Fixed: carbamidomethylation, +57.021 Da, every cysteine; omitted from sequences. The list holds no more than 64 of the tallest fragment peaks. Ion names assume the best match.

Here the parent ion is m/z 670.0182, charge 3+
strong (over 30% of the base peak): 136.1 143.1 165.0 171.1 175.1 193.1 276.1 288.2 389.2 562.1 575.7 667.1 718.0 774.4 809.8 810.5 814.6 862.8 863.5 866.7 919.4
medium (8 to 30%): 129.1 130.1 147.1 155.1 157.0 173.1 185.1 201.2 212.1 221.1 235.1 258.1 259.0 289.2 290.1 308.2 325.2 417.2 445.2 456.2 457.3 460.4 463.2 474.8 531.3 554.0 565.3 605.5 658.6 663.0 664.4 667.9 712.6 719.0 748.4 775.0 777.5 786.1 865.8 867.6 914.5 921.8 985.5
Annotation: 175.1: y1 +R, 565.3: y5, 777.5: y7 +LV, 389.2: y7(2+), 914.5: y8 +H, 985.5: y9 +A, 562.1: y10(2+) +H, 605.5: y11(2+) +S, 663.0: y12(2+) +D, 712.6: y13(2+) +V, 786.1: y14(2+) +F, 814.6: y15(2+) +G, 862.8: y16(2+) +P, 575.7: y16(3+), 919.4: y17(2+) +I, 171.1: b2 +AV, 157.0: y1-18, 143.1: a2
Sequence: AVIPGFVDSHAHLVFAGDR
Match confidence: 0.99
Alternatives: n/a
Modified residues: none; Formula: C92H138N26O25; Calculated mass: 2007.0326 Da; Precursor mass error: +0.1 ppm; Matched intensity: 26%; Bonds covered: 13 of 18; Species: Mycolicibacterium smegmatis; Residues whose order the peaks leave open: A1-V2, L13-V14, F15-D18

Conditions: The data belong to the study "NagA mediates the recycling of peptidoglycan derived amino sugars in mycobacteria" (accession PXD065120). The origin of the sample is Mycolicibacterium smegmatis. Sample details: material: whole cells; medium: Middlebrook 7H9; time: mid-exponential phase (OD600 0.8); genotype: nagA deletion mutant. The peptides come from proteins digested with trypsin. The peptides were measured on Orbitrap Fusion. Fragment m/z values are accurate only to about 0.5.